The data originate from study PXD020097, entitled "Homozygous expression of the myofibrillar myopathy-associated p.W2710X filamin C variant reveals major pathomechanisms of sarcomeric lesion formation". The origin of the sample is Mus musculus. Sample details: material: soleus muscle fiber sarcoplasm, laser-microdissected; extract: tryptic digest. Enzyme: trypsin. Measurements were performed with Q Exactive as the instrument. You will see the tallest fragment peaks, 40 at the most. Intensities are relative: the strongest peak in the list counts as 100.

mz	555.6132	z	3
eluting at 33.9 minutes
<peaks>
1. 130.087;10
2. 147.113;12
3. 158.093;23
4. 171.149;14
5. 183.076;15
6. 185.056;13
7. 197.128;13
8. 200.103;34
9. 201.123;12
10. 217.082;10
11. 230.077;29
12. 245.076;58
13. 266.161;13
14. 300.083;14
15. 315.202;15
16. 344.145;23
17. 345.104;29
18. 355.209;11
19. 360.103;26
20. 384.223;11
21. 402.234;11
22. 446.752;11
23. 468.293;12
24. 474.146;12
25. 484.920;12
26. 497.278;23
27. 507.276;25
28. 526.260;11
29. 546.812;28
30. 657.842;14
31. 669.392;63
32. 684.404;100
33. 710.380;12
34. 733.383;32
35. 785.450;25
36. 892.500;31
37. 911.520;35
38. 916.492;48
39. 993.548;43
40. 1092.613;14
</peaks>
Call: [+57.0215]-GDDEVVTSSHLAIHK (possible, 60%); or GD[+57.0215]DEVVTSSHLAIHK (unlikely, 10%); or anything else (unlikely, 30%)
The peaks do not settle the modification site.
Observed mass: 1663.818 Da
Annotation (first sequence):
<peaks>
1. 130.087;10 "y1-NH3+"
2. 147.113;12 "y1+"
3. 158.093;23 "n/a"
4. 171.149;14 "n/a"
5. 183.076;15 "n/a"
6. 185.056;13 "n/a"
7. 197.128;13 "n/a"
8. 200.103;34 "n/a"
9. 201.123;12 "n/a"
10. 217.082;10 "n/a"
11. 230.077;29 "b2+"
12. 245.076;58 "n/a"
13. 266.161;13 "y2-H2O+"
14. 300.083;14 "n/a"
15. 315.202;15 "n/a"
16. 344.145;23 "DEV internal"
17. 345.104;29 "b3+"
18. 355.209;11 "n/a"
19. 360.103;26 "DDE internal"
20. 384.223;11 "n/a"
21. 402.234;11 "n/a"
22. 446.752;11 "y8++"
23. 468.293;12 "y4+"
24. 474.146;12 "b4+"
25. 484.920;12 "n/a"
26. 497.278;23 "y9++"
27. 507.276;25 "n/a"
28. 526.260;11 "n/a"
29. 546.812;28 "y10++"
30. 657.842;14 "n/a"
31. 669.392;63 "n/a"
32. 684.404;100 "n/a"
33. 710.380;12 "n/a"
34. 733.383;32 "n/a"
35. 785.450;25 "n/a"
36. 892.500;31 "y8+"
37. 911.520;35 "n/a"
38. 916.492;48 "n/a"
39. 993.548;43 "y9+"
40. 1092.613;14 "y10+"
</peaks>